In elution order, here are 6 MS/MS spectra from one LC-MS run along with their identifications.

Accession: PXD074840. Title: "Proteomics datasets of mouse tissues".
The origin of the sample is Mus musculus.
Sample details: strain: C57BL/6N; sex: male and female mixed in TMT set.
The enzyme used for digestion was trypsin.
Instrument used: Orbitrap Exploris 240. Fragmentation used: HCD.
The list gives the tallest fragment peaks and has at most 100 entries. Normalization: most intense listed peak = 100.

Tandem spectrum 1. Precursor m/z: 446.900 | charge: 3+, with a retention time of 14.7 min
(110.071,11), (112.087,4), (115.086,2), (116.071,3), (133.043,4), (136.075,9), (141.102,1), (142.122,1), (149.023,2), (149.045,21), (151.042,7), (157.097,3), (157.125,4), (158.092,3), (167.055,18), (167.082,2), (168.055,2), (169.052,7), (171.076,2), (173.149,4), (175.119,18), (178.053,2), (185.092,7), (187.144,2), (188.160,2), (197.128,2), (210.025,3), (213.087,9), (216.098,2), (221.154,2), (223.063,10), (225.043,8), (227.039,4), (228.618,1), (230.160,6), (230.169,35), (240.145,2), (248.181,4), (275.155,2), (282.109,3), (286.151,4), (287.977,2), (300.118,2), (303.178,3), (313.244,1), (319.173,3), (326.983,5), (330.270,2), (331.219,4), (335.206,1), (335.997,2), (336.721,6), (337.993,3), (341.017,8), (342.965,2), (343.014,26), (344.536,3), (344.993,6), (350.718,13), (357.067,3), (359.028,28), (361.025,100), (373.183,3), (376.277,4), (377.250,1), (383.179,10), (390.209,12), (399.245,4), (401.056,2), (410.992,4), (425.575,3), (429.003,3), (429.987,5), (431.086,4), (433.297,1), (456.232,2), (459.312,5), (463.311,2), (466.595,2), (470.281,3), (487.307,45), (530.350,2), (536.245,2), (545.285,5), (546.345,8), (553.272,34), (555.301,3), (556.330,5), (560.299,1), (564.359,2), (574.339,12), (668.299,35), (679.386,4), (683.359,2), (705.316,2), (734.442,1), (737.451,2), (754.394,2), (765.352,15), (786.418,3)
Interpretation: K(tmt)ESPDYSQR, probability 95%
Cleavages seen: 7 of 8; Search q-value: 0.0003; From protein: Cysteine sulfinic acid decarboxylase (Csad, Q9DBE0); Order taken from the database: K1-E2
Marked peaks: {"y1": 175.119, "y2": 303.178, "y3": 390.209, "y4": 553.272, "y5": 668.299, "y6": 765.352, "y6^2+": 383.179, "b2": 487.307, "b3": 574.339, "b5": 786.418, "y1-NH3": 158.092, "y2-NH3": 286.151, "y3-NH3": 373.183, "y4-NH3": 536.245, "b2-NH3": 470.281, "b3-H2O": 556.330, "a1": 330.270, "a2": 459.312, "a3": 546.345, "internal SPD-H2O": 282.109, "internal SPD": 300.118, "immonium R-NH3": 112.087, "immonium Y": 136.075, "intact tag": 230.169}

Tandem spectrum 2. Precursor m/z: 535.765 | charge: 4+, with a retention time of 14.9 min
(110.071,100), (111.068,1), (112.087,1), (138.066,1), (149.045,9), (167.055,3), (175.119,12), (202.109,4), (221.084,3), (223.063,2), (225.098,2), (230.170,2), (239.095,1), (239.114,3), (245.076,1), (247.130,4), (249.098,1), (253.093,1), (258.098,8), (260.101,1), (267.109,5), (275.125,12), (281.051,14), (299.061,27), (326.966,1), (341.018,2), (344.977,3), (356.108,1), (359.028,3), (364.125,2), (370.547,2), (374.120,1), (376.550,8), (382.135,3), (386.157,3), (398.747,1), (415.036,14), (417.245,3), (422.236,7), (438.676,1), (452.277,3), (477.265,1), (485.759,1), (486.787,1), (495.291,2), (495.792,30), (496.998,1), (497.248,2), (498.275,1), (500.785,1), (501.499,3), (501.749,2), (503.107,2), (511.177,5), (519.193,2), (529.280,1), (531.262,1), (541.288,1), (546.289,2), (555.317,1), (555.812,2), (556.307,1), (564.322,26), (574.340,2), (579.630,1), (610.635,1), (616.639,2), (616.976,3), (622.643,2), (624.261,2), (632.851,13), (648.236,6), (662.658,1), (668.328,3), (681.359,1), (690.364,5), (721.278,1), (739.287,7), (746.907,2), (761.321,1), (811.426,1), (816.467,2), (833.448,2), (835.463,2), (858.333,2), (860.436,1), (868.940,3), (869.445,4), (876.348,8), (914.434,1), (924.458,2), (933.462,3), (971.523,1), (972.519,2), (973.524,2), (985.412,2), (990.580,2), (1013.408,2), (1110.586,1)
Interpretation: HHEDEIDHHSK(tmt)EIER, probability 99%
Cleavages seen: 13 of 14; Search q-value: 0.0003; From protein: ATPase inhibitor, mitochondrial (Atp5if1, O35143); Order taken from the database: I13-E14
Marked peaks: {"y1": 175.119, "y3": 417.245, "y4": 546.289, "y5^2+": 452.277, "y6": 990.580, "y6^2+": 495.792, "y7^2+": 564.322, "y7^3+": 376.550, "y8^2+": 632.851, "y8^3+": 422.236, "y9^2+": 690.364, "y10^2+": 746.907, "y10^3+": 498.275, "y11^2+": 811.426, "y11^3+": 541.288, "y12^2+": 868.940, "y12^3+": 579.630, "y13^2+": 933.462, "y13^3+": 622.643, "y14^3+": 668.328, "y14^4+": 501.499, "b2": 275.125, "b2^2+": 138.066, "b4": 519.193, "b4^2+": 260.101, "b5": 648.236, "b6": 761.321, "b7": 876.348, "b7^2+": 438.676, "b8": 1013.408, "y6-H2O^2+": 486.787, "y7-H2O^2+": 555.317, "y7-NH3^2+": 555.812, "y9-H2O^2+": 681.359, "y12-NH3^2+": 860.436, "y13-H2O^2+": 924.458, "b3-H2O": 386.157, "b7-H2O": 858.333, "a2": 247.130, "a8": 985.412, "precursor-H2O^4+": 531.262, "internal HS": 225.098, "internal HE-CO": 239.114, "internal ED": 245.076, "internal HE-H2O": 249.098, "internal DH": 253.093, "internal HE": 267.109, "internal EDE-H2O": 356.108, "internal HED-H2O": 364.125, "internal EDE": 374.120, "internal HED": 382.135, "internal HEDE": 511.177, "internal SK(tmt)E": 574.340, "immonium H": 110.071, "immonium R-NH3": 112.087, "intact tag": 230.170, "y14^4+ iso1": 501.749, "y12^2+ iso1": 869.445}

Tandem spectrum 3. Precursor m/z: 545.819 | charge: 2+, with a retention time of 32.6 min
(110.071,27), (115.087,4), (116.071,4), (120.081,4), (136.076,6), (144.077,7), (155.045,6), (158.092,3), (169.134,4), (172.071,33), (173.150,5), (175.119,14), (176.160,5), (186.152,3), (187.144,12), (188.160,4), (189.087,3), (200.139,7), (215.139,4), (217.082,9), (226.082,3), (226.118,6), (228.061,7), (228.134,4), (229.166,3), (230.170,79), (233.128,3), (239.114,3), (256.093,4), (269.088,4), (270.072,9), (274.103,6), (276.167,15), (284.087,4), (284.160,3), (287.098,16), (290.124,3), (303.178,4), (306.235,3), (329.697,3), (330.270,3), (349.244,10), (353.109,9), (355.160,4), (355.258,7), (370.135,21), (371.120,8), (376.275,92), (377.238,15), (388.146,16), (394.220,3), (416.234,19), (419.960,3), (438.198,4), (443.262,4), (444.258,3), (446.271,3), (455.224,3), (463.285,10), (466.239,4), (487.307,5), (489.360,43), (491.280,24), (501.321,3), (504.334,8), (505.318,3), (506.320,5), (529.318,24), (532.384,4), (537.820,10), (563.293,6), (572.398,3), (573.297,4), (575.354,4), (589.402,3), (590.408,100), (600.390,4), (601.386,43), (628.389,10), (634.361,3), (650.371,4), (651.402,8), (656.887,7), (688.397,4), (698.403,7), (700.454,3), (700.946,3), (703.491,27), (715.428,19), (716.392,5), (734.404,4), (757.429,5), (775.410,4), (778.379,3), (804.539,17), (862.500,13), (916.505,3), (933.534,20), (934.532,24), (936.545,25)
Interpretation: NGDTITIK(tmt), probability 99%
Cleavages seen: 6 of 7; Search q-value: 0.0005; From protein: Fatty acid-binding protein, heart (Fabp3, P11404); Order taken from the database: N1-G2
Marked peaks: {"y1": 376.275, "y2": 489.360, "y3": 590.408, "y4": 703.491, "y5": 804.539, "b2": 172.071, "b3": 287.098, "b4": 388.146, "y3-H2O": 572.398, "b2-NH3": 155.045, "b3-H2O": 269.088, "b3-NH3": 270.072, "b4-H2O": 370.135, "b4-NH3": 371.120, "a2": 144.077, "internal GDT-H2O": 256.093, "internal GDT": 274.103, "intact tag": 230.170}

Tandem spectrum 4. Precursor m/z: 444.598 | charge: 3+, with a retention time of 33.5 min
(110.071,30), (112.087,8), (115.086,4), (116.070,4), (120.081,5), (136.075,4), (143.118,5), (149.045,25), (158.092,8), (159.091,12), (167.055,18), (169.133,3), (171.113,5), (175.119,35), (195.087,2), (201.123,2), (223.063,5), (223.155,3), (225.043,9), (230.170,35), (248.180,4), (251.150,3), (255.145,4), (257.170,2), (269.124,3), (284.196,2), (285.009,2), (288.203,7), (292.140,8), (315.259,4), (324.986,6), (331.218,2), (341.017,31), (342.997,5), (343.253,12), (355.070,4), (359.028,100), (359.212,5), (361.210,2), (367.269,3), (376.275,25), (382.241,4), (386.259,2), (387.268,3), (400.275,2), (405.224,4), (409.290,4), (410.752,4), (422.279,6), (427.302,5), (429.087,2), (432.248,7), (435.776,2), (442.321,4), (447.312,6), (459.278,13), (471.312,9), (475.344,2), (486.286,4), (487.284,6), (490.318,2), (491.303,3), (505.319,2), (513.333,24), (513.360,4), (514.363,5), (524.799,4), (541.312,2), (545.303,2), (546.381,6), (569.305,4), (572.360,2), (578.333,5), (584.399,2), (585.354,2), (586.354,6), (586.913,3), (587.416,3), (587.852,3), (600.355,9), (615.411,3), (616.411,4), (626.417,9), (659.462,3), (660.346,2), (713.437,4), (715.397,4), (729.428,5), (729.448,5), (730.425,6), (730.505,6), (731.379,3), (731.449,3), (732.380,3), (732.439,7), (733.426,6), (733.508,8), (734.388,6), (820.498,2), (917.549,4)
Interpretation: IGIMPGHIHK(tmt), probability 99%
Cleavages seen: 8 of 9; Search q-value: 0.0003; From protein: Succinate--CoA ligase [ADP/GDP-forming] subunit alpha, mitochondrial (Suclg1, Q9WUM5); Order taken from the database: I1-G2
Marked peaks: {"y1": 376.275, "y2": 513.333, "y2^2+": 257.170, "y3": 626.417, "y4^2+": 382.241, "y5": 820.498, "y5^2+": 410.752, "y6": 917.549, "y6^2+": 459.278, "y7^2+": 524.799, "b2": 171.113, "b3": 284.196, "b6": 569.305, "a2": 143.118, "a6": 541.312, "immonium H": 110.071, "intact tag": 230.170}

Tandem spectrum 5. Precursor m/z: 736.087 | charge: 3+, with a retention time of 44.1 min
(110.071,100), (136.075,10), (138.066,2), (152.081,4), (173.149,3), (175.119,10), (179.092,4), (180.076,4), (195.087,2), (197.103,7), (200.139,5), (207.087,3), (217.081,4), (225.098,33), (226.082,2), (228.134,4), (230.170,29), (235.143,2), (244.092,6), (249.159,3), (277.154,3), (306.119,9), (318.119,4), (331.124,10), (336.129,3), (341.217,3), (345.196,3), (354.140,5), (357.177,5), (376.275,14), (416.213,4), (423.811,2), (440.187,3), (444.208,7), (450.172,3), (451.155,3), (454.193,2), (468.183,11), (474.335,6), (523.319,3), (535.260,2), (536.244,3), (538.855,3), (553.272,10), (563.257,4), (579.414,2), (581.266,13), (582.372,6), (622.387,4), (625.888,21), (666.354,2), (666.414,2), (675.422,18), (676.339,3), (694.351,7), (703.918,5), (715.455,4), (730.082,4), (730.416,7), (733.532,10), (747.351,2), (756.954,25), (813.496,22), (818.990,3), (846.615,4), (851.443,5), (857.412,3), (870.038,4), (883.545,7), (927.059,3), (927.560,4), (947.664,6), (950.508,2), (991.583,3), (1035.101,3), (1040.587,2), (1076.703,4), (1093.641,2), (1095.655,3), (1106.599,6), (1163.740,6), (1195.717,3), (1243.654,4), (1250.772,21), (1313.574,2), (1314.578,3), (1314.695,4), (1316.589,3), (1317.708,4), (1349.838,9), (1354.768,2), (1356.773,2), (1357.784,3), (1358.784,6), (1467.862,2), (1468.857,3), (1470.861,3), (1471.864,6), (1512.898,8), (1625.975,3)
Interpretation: HSENILYVSSETIK(tmt)K(tmt), probability 99%
Cleavages seen: 14 of 14; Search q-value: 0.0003; From protein: Glycine N-acyltransferase (Glyat, Q91XE0); Order taken from the database: none
Marked peaks: {"y1": 376.275, "y2": 733.532, "y3": 846.615, "y3^2+": 423.811, "y4": 947.664, "y4^2+": 474.335, "y5": 1076.703, "y5^2+": 538.855, "y6": 1163.740, "y6^2+": 582.372, "y7": 1250.772, "y7^2+": 625.888, "y8": 1349.838, "y8^2+": 675.422, "y9": 1512.898, "y9^2+": 756.954, "y10": 1625.975, "y10^2+": 813.496, "y11^2+": 870.038, "y12^2+": 927.059, "y13^2+": 991.583, "y14^2+": 1035.101, "b2": 225.098, "b3": 354.140, "b4": 468.183, "b5": 581.266, "b6": 694.351, "b7": 857.412, "y8-H2O^2+": 666.414, "b2-H2O": 207.087, "b3-H2O": 336.129, "b4-H2O": 450.172, "b4-NH3": 451.155, "b4-NH3^2+": 226.082, "b5-H2O": 563.257, "b6-H2O": 676.339, "a2": 197.103, "a4": 440.187, "a5": 553.272, "a6": 666.354, "precursor-H2O^3+": 730.082, "precursor-NH3^3+": 730.416, "internal NI-CO": 200.139, "internal SE": 217.081, "internal NI": 228.134, "internal EN": 244.092, "internal LY-CO": 249.159, "internal LY": 277.154, "internal SEN": 331.124, "internal NIL": 341.217, "internal ENI": 357.177, "internal SENI": 444.208, "immonium H": 110.071, "immonium Y": 136.075, "intact tag": 230.170, "y12^2+ iso1": 927.560}

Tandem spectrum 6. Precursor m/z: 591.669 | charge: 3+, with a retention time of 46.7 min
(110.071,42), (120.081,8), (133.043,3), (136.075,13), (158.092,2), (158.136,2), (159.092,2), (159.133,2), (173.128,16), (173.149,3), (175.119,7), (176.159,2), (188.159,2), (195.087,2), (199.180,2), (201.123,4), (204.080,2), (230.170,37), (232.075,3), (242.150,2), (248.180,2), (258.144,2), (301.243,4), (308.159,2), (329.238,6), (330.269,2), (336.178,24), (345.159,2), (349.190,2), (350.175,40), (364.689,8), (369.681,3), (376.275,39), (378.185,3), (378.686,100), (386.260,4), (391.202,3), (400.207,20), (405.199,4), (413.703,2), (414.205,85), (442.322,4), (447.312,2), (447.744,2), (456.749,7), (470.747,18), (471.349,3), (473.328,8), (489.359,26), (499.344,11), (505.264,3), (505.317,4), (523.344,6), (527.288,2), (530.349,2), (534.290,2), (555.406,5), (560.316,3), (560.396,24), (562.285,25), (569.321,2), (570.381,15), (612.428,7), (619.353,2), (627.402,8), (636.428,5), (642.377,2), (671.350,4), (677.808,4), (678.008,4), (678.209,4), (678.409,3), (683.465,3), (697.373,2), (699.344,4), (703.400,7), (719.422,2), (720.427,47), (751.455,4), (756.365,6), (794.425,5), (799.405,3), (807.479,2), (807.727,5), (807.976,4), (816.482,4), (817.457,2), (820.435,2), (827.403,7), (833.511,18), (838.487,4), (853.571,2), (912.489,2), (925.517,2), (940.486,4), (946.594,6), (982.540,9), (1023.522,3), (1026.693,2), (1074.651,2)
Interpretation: (tmt)-SMGGHGALIC(cam)ALK(tmt), probability 99%
Cleavages seen: 10 of 12; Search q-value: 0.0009; From protein: S-formylglutathione hydrolase (Esd, Q9R0P3); Order taken from the database: S1-G3
Marked peaks: {"y1": 376.275, "y2": 489.359, "y3": 560.396, "y4": 720.427, "y5": 833.511, "y6": 946.594, "y8": 1074.651, "b3": 505.264, "b4": 562.285, "b5": 699.344, "b5^2+": 350.175, "b6": 756.365, "b6^2+": 378.686, "b7": 827.403, "b7^2+": 414.205, "b8": 940.486, "b8^2+": 470.747, "b9^2+": 527.288, "y2-H2O": 471.349, "y4-NH3": 703.400, "y5-NH3": 816.482, "b6-H2O^2+": 369.681, "b7-H2O^2+": 405.199, "a4": 534.290, "a5": 671.350, "a7": 799.405, "a8": 912.489, "internal GH": 195.087, "internal C(cam)A-CO": 204.080, "internal C(cam)A": 232.075, "internal GAL": 242.150, "internal IC(cam)A": 345.159, "immonium H": 110.071, "immonium C(cam)": 133.043, "intact tag": 230.170}